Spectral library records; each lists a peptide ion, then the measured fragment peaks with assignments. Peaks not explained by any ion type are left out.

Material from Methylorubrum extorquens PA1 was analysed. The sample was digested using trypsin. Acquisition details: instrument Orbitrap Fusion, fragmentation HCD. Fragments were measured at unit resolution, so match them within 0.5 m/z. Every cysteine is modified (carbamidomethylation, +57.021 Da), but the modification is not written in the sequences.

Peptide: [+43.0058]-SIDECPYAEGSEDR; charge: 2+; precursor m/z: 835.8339
175.15 [169] = y1
226.08 [537] = b2-H2O
272.12 [175] = y2-H2O
290.08 [280] = y2
359.01 [263] = b3
488.33 [296] = b4
592.42 [208] = y10^2
745.19 [303] = b6
926.33 [169] = y8
1023.45 [999] = y9
ID confidence: 0.90